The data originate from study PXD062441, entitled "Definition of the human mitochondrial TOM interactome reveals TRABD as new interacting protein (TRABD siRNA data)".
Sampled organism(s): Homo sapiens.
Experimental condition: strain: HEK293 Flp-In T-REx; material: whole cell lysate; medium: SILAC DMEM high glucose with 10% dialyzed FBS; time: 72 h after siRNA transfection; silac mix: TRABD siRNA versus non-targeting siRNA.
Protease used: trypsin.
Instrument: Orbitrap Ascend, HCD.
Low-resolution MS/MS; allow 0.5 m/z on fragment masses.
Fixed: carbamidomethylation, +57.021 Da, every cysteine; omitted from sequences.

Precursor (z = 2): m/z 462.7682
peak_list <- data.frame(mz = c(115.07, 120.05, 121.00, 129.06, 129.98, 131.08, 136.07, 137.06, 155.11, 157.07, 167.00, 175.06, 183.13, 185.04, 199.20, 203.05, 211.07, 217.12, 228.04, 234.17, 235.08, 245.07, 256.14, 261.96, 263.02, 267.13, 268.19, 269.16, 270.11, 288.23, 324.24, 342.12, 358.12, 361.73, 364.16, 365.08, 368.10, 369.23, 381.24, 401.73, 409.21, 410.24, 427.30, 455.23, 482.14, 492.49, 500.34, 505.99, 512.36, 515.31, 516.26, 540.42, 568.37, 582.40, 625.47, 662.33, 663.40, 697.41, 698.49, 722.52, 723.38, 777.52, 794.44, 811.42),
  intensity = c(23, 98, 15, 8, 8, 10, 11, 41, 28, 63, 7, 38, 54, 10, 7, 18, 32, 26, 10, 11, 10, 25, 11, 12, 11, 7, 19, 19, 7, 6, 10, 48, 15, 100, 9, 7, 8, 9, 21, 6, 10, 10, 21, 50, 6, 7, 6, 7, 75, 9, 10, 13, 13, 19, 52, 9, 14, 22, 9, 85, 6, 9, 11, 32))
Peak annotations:
155.11: y1
268.19: y2
381.24: y3
512.36: y4
625.47: y5
722.52: y6
361.73: y6(2+)
203.05: b2
137.06: y1-18
185.04: b2-18
175.06: a2
516.26: a5
723.38: y6 isotope
First choice: SDPIMLLK(+8.01) [secure]
PTMs: a heavy SILAC label on K8; Formula: C35[13C]6H73N7[15N]2O12S; Precursor error: -2.5 ppm; Bonds covered: 6 of 7; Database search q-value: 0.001; Protein match: Pyruvate dehydrogenase E1 component subunit alpha, somatic form, mitochondrial (PDHA1, P08559); Residues: 314-321; Observed mass: 923.522 Da